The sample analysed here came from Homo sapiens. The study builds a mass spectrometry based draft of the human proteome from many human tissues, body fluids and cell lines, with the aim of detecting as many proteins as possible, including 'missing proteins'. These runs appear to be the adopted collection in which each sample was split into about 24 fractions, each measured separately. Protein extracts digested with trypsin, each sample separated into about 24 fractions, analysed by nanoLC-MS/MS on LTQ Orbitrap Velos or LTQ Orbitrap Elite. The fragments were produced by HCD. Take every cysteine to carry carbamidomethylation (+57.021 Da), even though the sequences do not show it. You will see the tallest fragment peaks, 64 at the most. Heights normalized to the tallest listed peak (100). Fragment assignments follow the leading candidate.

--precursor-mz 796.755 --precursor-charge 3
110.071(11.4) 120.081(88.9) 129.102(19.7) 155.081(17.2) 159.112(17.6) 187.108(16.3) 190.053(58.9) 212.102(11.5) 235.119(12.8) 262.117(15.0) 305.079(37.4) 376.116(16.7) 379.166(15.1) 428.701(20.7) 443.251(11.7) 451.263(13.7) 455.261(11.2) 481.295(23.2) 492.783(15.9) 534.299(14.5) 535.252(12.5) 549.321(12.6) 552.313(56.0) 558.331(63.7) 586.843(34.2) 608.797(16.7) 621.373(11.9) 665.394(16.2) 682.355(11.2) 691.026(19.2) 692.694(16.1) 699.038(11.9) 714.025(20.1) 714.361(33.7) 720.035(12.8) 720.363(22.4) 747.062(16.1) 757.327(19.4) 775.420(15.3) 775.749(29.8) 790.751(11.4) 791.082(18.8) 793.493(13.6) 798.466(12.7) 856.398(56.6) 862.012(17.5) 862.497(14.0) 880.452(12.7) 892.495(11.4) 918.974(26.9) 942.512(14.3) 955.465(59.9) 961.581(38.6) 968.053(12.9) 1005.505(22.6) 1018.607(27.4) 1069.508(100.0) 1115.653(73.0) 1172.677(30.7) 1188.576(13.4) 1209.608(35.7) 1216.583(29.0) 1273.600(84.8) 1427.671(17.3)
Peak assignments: {"imm. H": 110.071, "imm. F": 120.081, "int. GP": 155.081, "int. SV-CO": 159.112, "int. SV": 187.108, "b1": 190.053, "int. GPG": 212.102, "int. PH": 235.119, "int. NF": 262.117, "b2": 305.079, "b3": 376.116, "b6 2+": 379.166, "b7 2+": 428.701, "int. PGPAK": 451.263, "y4": 455.261, "y9 2+": 481.295, "y5-H2O": 534.299, "b9 2+": 535.252, "y11-H2O 2+": 549.321, "y5": 552.313, "y11 2+": 558.331, "y12 2+": 586.843, "b10 2+": 608.797, "y6": 665.394, "b6": 757.327, "precursor-CH4SO 3+": 775.420, "precursor-CH4SO 3+ M+1": 775.749, "precursor-H2O 3+": 790.751, "precursor-NH3 3+": 791.082, "y7": 793.493, "b7": 856.398, "b17 2+": 918.974, "b8": 955.465, "y9": 961.581, "b9-CH4SO": 1005.505, "y10": 1018.607, "b9": 1069.508, "y11": 1115.653, "y12": 1172.677, "a10": 1188.576, "b10": 1216.583, "b11": 1273.600, "b13": 1427.671}
Top hit: [+42.0106]-M[+15.9949]DAPRQVVNFGPGPAKLPHSVL
Confidence: 0.99
PTMs: acetylation on the N-terminus and oxidation on M1
Elemental formula: C107H170N30O30S
Explained intensity: 79%
Backbone bonds with an ion: 15 of 21
From protein: Phosphoserine aminotransferase (PSAT1, Q9Y617)
Residues: 1-22
Species: Homo sapiens
Order not fixed by the main ion series: P4-Q6, P14-A15, H19-L22